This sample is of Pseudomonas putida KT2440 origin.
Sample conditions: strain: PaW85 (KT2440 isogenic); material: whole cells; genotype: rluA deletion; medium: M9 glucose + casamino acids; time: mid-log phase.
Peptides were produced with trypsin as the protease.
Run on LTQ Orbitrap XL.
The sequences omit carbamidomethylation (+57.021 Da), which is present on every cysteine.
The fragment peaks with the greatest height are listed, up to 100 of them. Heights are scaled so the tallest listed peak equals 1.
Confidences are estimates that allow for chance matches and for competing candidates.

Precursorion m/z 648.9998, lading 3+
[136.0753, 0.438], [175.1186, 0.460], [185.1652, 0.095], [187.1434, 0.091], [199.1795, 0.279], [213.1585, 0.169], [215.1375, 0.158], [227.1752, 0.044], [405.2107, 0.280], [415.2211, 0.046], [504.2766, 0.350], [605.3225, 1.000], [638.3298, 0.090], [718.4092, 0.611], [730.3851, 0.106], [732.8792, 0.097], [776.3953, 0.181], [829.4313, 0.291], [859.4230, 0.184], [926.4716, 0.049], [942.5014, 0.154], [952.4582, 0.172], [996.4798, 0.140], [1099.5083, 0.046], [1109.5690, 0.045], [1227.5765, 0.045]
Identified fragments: 175.1186 -> y1 | 405.2107 -> y3 | 504.2766 -> y4 | 605.3225 -> y5 | 718.4092 -> y6 | 227.1752 -> b2 | 952.4582 -> b8 | 1099.5083 -> b9 | 1227.5765 -> b10 | 829.4313 -> y7-NH3 | 415.2211 -> y7-NH3 2+ | 199.1795 -> a2 | 187.1434 -> int(LT-CO) | 215.1375 -> int(LT)
Match: ILGWHDTEFQLTVTER - confident
Calculated mass: 1943.9741 Da
Precursor mass error: +1.8 ppm
Matched intensity: 69%
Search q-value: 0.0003
Organism: Pseudomonas putida
Precursor neutral mass: 1943.978 Da
Order not shown by the fragments: G3-E8, T14-E15